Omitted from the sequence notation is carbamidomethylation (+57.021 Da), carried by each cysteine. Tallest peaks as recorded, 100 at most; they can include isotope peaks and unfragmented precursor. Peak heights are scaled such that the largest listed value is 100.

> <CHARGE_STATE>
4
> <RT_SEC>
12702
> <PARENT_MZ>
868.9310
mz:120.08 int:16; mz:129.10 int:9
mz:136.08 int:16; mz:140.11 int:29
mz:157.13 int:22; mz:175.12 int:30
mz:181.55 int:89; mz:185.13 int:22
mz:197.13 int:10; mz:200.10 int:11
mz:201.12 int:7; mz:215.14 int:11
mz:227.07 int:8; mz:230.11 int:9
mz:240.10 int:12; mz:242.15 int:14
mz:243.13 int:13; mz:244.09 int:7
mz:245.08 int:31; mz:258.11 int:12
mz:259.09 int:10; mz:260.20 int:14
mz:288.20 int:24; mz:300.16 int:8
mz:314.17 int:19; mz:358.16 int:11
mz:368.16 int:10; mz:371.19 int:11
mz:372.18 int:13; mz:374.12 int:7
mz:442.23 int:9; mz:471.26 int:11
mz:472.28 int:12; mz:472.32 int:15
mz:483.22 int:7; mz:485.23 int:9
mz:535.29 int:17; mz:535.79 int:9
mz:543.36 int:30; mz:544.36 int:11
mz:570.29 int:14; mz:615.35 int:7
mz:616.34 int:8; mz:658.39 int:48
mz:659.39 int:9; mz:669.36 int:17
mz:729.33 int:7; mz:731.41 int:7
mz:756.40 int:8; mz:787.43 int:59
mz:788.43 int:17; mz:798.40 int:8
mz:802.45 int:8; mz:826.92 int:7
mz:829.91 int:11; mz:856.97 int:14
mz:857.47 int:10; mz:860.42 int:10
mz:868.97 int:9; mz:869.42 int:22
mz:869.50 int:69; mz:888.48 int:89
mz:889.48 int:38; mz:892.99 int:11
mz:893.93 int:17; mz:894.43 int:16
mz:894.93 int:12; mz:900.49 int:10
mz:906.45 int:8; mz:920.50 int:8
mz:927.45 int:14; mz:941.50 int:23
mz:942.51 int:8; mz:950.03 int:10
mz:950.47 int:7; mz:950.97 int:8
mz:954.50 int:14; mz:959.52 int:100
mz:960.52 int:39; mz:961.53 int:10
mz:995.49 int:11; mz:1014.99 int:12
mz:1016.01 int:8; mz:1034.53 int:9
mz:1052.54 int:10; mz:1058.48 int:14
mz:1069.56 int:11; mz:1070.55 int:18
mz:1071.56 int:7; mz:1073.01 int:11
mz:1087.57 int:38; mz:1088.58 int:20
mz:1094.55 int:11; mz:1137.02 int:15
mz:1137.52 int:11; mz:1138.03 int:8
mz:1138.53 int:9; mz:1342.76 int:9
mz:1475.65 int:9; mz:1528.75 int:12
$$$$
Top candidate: ALEQQVEEMKTQLEELEDELQATEDAK[Propionyl]LR
Confidence: 0.90
Mass error: +0.6 ppm; Share of listed intensity explained: 66%; Bond coverage: 21 of 28; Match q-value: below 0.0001; Source protein: Myosin-9 (MYH9, P35579); Residues: 1529-1557; Species: Homo sapiens; Observed mass: 3471.695 Da
Fragment matches: y1 (175.12), y2 (288.20), y3 (472.32), y4 (543.36), y5 (658.39), y6 (787.43), y7 (888.48), y8 (959.52), y9 (1087.57), b2 (185.13), b3 (314.17), b4 (442.23), b5 (570.29), b6 (669.36), b7 (798.40), b8 (927.45), b9 (1058.48), b15^2+ (893.93), b16^2+ (950.47), b17^2+ (1014.99), b19^2+ (1137.02), y8-H2O (941.50), y8-H2O^2+ (471.26), y9-H2O (1069.56), y9-NH3 (1070.55), y9-H2O^2+ (535.29), a2 (157.13), int QA (200.10), int LE-CO (215.14), int ED-H2O (227.07), int TQ (230.11), int EQ-H2O (240.10), int QL (242.15), int LE (243.13), int ED (245.08), int EQ (258.11), int EE (259.09), int VEE (358.16), int LEQ (371.19), int LEE (372.18), int EDE (374.12), int EQQV (485.23), y9-H2O^2+ 13C (535.79), y4 13C (544.36), y5 13C (659.39), y6 13C (788.43), y7 13C (889.48), b15^2+ 13C (894.43), b15^2+ 13C2 (894.93), y8-H2O 13C (942.51), b16^2+ 13C (950.97), y8 13C (960.52), y8 13C2 (961.53), y9-NH3 13C (1071.56), y9 13C (1088.58), b19^2+ 13C (1137.52), b19^2+ 13C2 (1138.03), b19^2+ 13C3 (1138.53)

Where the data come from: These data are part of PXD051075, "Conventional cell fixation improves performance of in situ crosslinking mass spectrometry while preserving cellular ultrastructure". Organisms in this study: Escherichia coli and Homo sapiens. Enzyme: trypsin. The instrument was Orbitrap Eclipse, and the fragmentation method was HCD.